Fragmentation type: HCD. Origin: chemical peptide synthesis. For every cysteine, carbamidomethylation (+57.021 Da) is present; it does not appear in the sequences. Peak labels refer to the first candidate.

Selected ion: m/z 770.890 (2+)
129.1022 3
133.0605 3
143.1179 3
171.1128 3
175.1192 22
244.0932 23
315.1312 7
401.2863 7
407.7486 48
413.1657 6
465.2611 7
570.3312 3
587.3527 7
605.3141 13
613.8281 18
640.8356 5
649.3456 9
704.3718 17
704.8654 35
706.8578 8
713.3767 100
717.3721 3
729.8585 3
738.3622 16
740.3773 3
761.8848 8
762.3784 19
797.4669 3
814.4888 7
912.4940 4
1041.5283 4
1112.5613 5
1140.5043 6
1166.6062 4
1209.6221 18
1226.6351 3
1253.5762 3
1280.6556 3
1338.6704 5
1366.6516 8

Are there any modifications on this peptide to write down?
No, nothing to report.

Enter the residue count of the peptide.
14 residues.

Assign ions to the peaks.
175.1192 y1 +R
401.2863 y3 +II
587.3527 y5 +GE
814.4888 y7 +AR
407.7486 y7(2+)
465.2611 y8(2+) +D
1226.6351 y11 +PAE
613.8281 y11(2+)
649.3456 y12(2+) +A
713.3767 y13(2+) +Q
244.0932 b2 +DQ
315.1312 b3 +A
1140.5043 b11
1253.5762 b12 +I
1366.6516 b13 +I
570.3312 y5-17
797.4669 y7-17
912.4940 y8-17
1041.5283 y9-17
1112.5613 y10-17
1209.6221 y11-17
605.3141 y11-17(2+)
1280.6556 y12-17
640.8356 y12-17(2+)
704.3718 y13-18(2+)
704.8654 y13-17(2+)
1338.6704 a13
761.8848 parent-18(2+)
762.3784 parent-17(2+)
413.1657 internal-PAED

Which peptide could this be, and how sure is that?
  DQAPAEDARGEIIR | secure

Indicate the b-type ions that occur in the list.
b2, b3, b11, b12 and b13.

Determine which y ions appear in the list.
y1, y3, y5, y7, y8, y11, y12 and y13.

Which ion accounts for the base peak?
The peak at m/z 713.3767 belongs to y13(2+), i.e. the last 13 residues (QAPAEDARGEIIR), charge 2+.

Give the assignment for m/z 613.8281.
The m/z 613.8281 peak is y11(2+), meaning the last 11 residues (PAEDARGEIIR), charge 2+.